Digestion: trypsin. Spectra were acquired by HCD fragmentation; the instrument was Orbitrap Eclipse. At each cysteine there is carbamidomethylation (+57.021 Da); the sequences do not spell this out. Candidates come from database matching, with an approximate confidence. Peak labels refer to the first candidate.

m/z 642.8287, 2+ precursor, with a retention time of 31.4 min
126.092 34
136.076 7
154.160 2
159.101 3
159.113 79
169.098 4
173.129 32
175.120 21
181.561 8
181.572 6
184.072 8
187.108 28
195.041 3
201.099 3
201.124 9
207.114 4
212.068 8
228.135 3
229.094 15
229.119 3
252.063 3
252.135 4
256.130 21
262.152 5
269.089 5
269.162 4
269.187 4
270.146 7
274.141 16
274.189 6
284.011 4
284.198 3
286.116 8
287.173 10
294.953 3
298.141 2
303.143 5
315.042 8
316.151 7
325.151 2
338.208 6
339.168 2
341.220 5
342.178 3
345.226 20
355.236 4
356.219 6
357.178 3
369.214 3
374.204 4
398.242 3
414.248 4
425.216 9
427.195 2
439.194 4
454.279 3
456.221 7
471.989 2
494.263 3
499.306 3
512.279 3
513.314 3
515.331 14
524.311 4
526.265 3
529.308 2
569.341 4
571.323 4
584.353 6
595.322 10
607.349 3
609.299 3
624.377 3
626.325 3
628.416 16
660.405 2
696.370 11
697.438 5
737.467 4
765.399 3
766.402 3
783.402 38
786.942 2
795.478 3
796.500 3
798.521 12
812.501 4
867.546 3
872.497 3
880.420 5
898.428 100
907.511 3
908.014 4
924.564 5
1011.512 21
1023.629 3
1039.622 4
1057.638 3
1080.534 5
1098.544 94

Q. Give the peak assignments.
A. 175.120 y1, 262.152 y2, 425.216 y3, 595.322 y4, 696.370 y5, 783.402 y6, 898.428 y7, 1011.512 y8, 1098.544 y9, 187.108 b2, 274.141 b3, 765.399 y6-H2O, 880.420 y7-H2O, 1080.534 y9-H2O, 169.098 b2-H2O, 256.130 b3-H2O, 369.214 b4-H2O, 159.113 a2, 173.129 internal-SI-CO, 201.124 internal-SI, 229.119 internal-ID, 298.141 internal-SID-H2O, 316.151 internal-SID, 126.092 Imm-K(ac)-NH3, 136.076 Imm-Y

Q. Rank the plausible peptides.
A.
* SVSIDSTK[Acetyl]YSR [0.99]

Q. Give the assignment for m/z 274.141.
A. The ion b3 gives the peak at m/z 274.141; it corresponds to the first 3 residues (SVS), charge 1+.